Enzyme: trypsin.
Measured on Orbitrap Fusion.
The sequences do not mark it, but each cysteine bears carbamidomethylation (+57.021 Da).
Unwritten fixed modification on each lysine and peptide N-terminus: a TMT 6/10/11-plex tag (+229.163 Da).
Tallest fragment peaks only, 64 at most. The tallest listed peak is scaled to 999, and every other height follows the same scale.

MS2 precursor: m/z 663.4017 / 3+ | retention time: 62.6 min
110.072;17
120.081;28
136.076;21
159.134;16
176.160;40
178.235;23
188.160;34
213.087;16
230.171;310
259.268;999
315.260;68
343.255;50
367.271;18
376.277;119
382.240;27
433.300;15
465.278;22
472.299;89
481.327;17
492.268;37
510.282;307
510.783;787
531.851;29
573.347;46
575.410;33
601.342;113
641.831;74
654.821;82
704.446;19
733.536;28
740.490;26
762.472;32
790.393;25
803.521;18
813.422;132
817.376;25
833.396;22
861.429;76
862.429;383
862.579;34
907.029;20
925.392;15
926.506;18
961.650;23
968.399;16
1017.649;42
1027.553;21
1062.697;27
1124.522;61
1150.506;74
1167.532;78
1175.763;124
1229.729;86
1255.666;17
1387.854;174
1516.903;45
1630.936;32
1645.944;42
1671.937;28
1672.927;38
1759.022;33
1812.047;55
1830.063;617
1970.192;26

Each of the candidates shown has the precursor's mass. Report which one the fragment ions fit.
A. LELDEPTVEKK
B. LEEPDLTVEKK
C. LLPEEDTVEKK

Chosen: B (LEEPDLTVEKK).

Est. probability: 99%
Matched peaks:
  230.17 cleaved tag
  1387.85 y8
  813.42 b5
  376.28 y1
  601.34 b3
  472.30 b2
  315.26 a1
  343.26 b1
  573.35 a3
  1516.90 y9
  1645.94 y10
  862.58 y3
  531.85 y5++
  733.54 y2
  1062.70 y5
  961.65 y4
  1027.55 b7
  367.27 y2++
  926.51 b6
  481.33 y4++
  1255.67 b9